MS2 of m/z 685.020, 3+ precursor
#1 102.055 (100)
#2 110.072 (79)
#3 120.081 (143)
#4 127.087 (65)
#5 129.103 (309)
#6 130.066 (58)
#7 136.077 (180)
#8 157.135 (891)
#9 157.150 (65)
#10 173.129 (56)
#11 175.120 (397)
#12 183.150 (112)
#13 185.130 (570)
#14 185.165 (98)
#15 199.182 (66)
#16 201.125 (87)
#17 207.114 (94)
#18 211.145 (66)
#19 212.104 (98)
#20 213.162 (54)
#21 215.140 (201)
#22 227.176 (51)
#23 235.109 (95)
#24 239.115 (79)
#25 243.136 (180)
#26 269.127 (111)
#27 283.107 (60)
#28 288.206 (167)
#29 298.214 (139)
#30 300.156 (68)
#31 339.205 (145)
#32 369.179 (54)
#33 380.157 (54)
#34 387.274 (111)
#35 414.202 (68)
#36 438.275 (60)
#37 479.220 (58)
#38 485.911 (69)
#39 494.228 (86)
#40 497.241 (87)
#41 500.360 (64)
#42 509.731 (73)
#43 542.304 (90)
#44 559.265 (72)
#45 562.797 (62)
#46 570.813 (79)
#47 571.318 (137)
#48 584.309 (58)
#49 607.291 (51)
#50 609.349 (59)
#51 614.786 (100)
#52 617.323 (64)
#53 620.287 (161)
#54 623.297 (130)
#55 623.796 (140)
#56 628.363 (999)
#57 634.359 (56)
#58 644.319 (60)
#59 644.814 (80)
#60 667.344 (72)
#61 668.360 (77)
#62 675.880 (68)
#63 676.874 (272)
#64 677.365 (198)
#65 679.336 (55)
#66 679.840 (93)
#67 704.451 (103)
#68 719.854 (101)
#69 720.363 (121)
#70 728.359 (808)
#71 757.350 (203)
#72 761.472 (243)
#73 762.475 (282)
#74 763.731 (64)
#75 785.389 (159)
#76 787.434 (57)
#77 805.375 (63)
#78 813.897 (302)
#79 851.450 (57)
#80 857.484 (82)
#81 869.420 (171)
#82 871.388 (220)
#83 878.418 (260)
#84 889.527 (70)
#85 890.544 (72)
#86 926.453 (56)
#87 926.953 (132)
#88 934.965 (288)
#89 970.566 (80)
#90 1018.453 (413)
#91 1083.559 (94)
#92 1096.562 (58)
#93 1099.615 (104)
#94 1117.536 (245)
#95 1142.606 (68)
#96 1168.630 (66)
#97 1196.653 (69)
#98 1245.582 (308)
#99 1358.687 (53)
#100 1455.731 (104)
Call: AILEGNPIQVFNHGQMER
Estimated confidence: very high
Protein match: Capsular biosynthesis protein CpsI (C3Y92_00055, A0A4P6HIW8) | Measured neutral mass: 2052.038 Da
Annotated peaks: 102.06: E immonium, 110.07: H immonium, 120.08: F immonium, 157.14: a2, 175.12: y1, 183.15: int(PI-CO), 185.13: b2, 199.18: int(IL-CO), 211.15: int(PI), 212.10: int(NP), 215.14: int(LE-CO), 227.18: int(IL), 243.14: int(LE), 269.13: int(GNP), 298.21: b3, 300.16: int(LEG), 339.21: int(PIQ), 414.20: int(LEGN), 438.28: int(PIQV), 509.73: y8^2, 559.27: y9^2, 614.79: y10-NH3^2, 620.29: y5, 623.30: y10^2, 623.80: y10^2+i, 677.37: b7-H2O, 679.34: precursor-NH3^3, 679.84: y11^2, 719.85: y12-NH3^2, 728.36: y12^2, 757.35: y6, 785.39: y13^2, 805.38: y14-NH3^2, 813.90: y14^2, 869.42: y15-H2O^2, 871.39: y7, 878.42: y15^2, 926.45: y16-NH3^2, 934.97: y16^2, 1018.45: y8, 1117.54: y9, 1245.58: y10, 1358.69: y11, 1455.73: y12

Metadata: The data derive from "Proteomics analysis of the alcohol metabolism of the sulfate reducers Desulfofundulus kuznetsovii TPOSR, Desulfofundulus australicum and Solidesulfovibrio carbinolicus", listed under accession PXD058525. Protein cleavage by trypsin. Acquisition details: instrument Orbitrap Exploris 480, fragmentation HCD.